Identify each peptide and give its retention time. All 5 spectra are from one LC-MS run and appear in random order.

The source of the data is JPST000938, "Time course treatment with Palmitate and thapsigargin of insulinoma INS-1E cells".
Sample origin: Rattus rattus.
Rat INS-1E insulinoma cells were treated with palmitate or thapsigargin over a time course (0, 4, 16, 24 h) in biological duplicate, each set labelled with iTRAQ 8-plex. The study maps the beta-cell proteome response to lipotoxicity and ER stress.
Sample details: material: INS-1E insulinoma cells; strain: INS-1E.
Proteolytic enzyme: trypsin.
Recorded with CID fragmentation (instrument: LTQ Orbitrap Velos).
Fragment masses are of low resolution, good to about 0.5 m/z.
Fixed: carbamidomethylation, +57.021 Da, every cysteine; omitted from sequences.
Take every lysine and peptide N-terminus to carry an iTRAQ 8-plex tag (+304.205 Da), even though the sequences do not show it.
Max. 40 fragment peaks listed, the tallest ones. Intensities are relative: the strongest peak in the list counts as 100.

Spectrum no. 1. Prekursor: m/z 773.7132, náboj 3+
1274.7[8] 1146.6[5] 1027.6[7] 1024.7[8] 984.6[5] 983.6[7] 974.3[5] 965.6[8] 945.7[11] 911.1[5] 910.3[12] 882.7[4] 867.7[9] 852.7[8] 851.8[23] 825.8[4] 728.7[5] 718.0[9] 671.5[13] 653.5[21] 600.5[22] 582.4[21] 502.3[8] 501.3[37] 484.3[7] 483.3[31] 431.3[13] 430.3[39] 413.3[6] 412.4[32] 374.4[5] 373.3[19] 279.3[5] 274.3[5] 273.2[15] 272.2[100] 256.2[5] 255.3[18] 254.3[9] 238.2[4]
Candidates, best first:
1. SM[Oxidation]IDDTYQCLTAVAGTPR (0.99)
Peak assignments:
1274.7[8](b8) 1146.6[5](b7) 1027.6[7](y10-H2O) 1024.7[8](b16^2+) 984.6[5](b6 isotope) 983.6[7](b6) 974.3[5](b15^2+) 965.6[8](?) 945.7[11](b14^2+) 911.1[5](?) 910.3[12](b13^2+) 882.7[4](?) 867.7[9](y9-H2O) 852.7[8](?) 851.8[23](?) 825.8[4](?) 728.7[5](?) 718.0[9](b9^2+) 671.5[13](y7) 653.5[21](y7-H2O) 600.5[22](y6) 582.4[21](y6-H2O) 502.3[8](y5 isotope) 501.3[37](y5) 484.3[7](?) 483.3[31](y5-H2O) 431.3[13](y4 isotope) 430.3[39](y4) 413.3[6](?) 412.4[32](y4-H2O) 374.4[5](y3 isotope) 373.3[19](y3) 279.3[5](?) 274.3[5](?) 273.2[15](?) 272.2[100](y2) 256.2[5](?) 255.3[18](y2-NH3) 254.3[9](y2-H2O) 238.2[4](?)
Elution time: 49.8 minutes

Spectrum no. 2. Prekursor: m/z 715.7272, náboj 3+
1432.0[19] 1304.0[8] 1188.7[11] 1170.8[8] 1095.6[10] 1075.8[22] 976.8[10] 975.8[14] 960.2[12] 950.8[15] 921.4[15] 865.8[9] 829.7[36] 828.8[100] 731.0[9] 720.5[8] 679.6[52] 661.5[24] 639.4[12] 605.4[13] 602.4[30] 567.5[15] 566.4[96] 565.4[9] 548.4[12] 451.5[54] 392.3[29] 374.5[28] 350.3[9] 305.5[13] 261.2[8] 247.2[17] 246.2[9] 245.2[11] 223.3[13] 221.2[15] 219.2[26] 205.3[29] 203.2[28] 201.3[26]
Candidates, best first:
1. SPLIIFSDCELDK (0.99)
Peak assignments:
1432.0[19](?) 1304.0[8](?) 1188.7[11](?) 1170.8[8](y7) 1095.6[10](?) 1075.8[22](?) 976.8[10](b6 isotope) 975.8[14](b6) 960.2[12](?) 950.8[15](y5-H2O) 921.4[15](?) 865.8[9](?) 829.7[36](b5 isotope) 828.8[100](b5) 731.0[9](?) 720.5[8](?) 679.6[52](y3) 661.5[24](y3-H2O) 639.4[12](?) 605.4[13](?) 602.4[30](b3) 567.5[15](y2 isotope) 566.4[96](y2) 565.4[9](?) 548.4[12](y2-H2O) 451.5[54](y1) 392.3[29](b1) 374.5[28](?) 350.3[9](?) 305.5[13](?) 261.2[8](?) 247.2[17](?) 246.2[9](?) 245.2[11](?) 223.3[13](?) 221.2[15](?) 219.2[26](?) 205.3[29](?) 203.2[28](?) 201.3[26](?)
Elution time: 57.0 minutes

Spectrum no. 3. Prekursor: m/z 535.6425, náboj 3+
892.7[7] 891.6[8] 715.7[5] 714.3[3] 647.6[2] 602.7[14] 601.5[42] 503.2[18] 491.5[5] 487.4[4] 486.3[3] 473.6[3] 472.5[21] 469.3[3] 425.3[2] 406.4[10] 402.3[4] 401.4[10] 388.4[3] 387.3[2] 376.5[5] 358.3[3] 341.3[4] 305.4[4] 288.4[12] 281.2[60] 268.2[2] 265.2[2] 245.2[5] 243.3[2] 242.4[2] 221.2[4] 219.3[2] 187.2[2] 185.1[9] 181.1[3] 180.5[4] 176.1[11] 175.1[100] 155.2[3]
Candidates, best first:
1. TLQDEIEAILR (0.99)
Peak assignments:
892.7[7](?) 891.6[8](b5) 715.7[5](?) 714.3[3](?) 647.6[2](b3) 602.7[14](y5 isotope) 601.5[42](y5) 503.2[18](b6^2+) 491.5[5](a2) 487.4[4](?) 486.3[3](?) 473.6[3](y4 isotope) 472.5[21](y4) 469.3[3](?) 425.3[2](?) 406.4[10](b1) 402.3[4](?) 401.4[10](y3) 388.4[3](?) 387.3[2](?) 376.5[5](?) 358.3[3](?) 341.3[4](?) 305.4[4](?) 288.4[12](y2) 281.2[60](?) 268.2[2](?) 265.2[2](?) 245.2[5](?) 243.3[2](?) 242.4[2](?) 221.2[4](?) 219.3[2](?) 187.2[2](?) 185.1[9](?) 181.1[3](?) 180.5[4](?) 176.1[11](?) 175.1[100](y1) 155.2[3](?)
Elution time: 63.4 minutes

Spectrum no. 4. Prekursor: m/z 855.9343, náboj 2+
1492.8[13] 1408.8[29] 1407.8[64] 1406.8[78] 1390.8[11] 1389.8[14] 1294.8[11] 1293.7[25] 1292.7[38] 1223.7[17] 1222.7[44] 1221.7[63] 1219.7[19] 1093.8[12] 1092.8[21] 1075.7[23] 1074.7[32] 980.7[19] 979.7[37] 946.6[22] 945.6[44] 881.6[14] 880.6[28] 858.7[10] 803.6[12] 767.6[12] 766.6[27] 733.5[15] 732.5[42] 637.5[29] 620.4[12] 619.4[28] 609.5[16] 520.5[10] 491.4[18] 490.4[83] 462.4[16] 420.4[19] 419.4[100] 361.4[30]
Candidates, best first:
1. NAFENVLEEEGR (0.99)
Peak assignments:
1492.8[13](?) 1408.8[29](?) 1407.8[64](?) 1406.8[78](?) 1390.8[11](?) 1389.8[14](?) 1294.8[11](?) 1293.7[25](y11 isotope) 1292.7[38](y11) 1223.7[17](?) 1222.7[44](y10 isotope) 1221.7[63](y10) 1219.7[19](?) 1093.8[12](b7 isotope) 1092.8[21](b7) 1075.7[23](?) 1074.7[32](y9) 980.7[19](b6 isotope) 979.7[37](b6) 946.6[22](y8 isotope) 945.6[44](y8) 881.6[14](b5 isotope) 880.6[28](b5) 858.7[10](?) 803.6[12](?) 767.6[12](b4 isotope) 766.6[27](b4) 733.5[15](y6 isotope) 732.5[42](y6) 637.5[29](b3) 620.4[12](?) 619.4[28](y5) 609.5[16](a3) 520.5[10](?) 491.4[18](y4 isotope) 490.4[83](y4) 462.4[16](a2) 420.4[19](b1 isotope) 419.4[100](b1) 361.4[30](y3)
Elution time: 48.6 minutes

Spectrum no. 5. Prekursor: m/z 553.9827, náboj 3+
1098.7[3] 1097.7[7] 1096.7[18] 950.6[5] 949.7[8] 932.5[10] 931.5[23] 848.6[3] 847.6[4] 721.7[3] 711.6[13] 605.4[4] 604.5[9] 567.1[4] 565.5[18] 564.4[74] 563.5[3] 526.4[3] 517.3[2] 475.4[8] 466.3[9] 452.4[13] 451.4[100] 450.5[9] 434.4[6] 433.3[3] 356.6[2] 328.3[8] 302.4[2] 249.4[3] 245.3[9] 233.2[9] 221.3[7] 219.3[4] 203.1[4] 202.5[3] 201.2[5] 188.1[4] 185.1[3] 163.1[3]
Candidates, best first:
1. EGIDETFIK (0.99)
Peak assignments:
1098.7[3](?) 1097.7[7](b7 isotope) 1096.7[18](b7) 950.6[5](b6 isotope) 949.7[8](b6) 932.5[10](b6-H2O isotope) 931.5[23](b6-H2O) 848.6[3](b5) 847.6[4](?) 721.7[3](?) 711.6[13](y3) 605.4[4](?) 604.5[9](b3) 567.1[4](?) 565.5[18](y2 isotope) 564.4[74](y2) 563.5[3](?) 526.4[3](?) 517.3[2](?) 475.4[8](b6^2+) 466.3[9](b6-H2O^2+) 452.4[13](y1 isotope) 451.4[100](y1) 450.5[9](?) 434.4[6](?) 433.3[3](y1-H2O) 356.6[2](y3^2+) 328.3[8](?) 302.4[2](?) 249.4[3](?) 245.3[9](?) 233.2[9](?) 221.3[7](?) 219.3[4](?) 203.1[4](?) 202.5[3](?) 201.2[5](?) 188.1[4](?) 185.1[3](?) 163.1[3](?)
Elution time: 44.2 minutes